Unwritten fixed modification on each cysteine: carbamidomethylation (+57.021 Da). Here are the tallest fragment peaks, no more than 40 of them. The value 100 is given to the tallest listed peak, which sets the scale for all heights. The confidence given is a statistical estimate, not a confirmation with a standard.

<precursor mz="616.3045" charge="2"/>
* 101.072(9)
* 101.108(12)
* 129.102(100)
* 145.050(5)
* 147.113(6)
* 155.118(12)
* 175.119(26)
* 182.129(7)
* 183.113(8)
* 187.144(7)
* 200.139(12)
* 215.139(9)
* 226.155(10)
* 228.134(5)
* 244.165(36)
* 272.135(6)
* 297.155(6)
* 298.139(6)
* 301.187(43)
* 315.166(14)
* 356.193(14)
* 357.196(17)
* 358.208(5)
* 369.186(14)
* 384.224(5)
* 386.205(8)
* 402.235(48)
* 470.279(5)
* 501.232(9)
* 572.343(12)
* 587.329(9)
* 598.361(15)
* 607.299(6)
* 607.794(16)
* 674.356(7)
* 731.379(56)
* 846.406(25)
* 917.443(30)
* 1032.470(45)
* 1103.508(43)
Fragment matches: y1 175.119 | y5 587.329 | y6 674.356 | y7 731.379 | y8 846.406 | y9 917.443 | y10 1032.470 | y11 1103.508 | b2 200.139 | b3 315.166 | b4 386.205 | b5 501.232 | y2-NH3 272.135 | b2-H2O 182.129 | b2-NH3 183.113 | b3-H2O 297.155 | b3-NH3 298.139 | a1 101.108 | a4 358.208 | precursor-H2O 2+ 607.299 | precursor-NH3 2+ 607.794 | internal LN 228.134 | internal QLN 356.193 | imm Q 101.072
Top hit: KADADGSGQLNR
ID confidence: very high
Molecular formula: C48H82N18O20 | Calculated mass: 1230.5953 Da | Intensity explained: 53% | Bond coverage: 8 of 11 | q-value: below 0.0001 | Order not fixed by the main ion series: G8-N11

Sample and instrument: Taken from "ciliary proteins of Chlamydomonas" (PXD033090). The sample was obtained from Chlamydomonas reinhardtii. The sample: strain: 21gr (CC-1690, mt+); genotype: wild type; material: cilia. Protein digestion was performed with trypsin. Acquisition details: instrument Q Exactive HF, fragmentation HCD.